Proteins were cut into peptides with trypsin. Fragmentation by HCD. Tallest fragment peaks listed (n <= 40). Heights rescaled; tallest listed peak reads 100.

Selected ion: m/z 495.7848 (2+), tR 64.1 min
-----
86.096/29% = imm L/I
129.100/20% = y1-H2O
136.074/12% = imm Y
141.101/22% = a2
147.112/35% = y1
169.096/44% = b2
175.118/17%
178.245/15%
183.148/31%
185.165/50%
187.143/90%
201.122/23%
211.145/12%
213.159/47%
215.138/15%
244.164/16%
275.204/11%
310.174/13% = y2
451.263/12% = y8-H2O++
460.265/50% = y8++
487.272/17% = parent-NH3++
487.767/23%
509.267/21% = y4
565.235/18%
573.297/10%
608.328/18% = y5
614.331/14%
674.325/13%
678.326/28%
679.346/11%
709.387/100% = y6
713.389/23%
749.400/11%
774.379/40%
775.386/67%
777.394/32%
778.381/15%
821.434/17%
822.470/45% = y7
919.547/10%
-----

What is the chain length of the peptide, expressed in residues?
The peptide has 9 residues.

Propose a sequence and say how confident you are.
APITVAQYK
Match probability: 0.99

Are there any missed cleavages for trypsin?
No.

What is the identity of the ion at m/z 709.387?
The ion at m/z 709.387 is y6, corresponding to the last 6 residues (TVAQYK), charge 1+.

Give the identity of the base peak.
The signal at m/z 709.387 corresponds to y6, namely the last 6 residues (TVAQYK), charge 1+.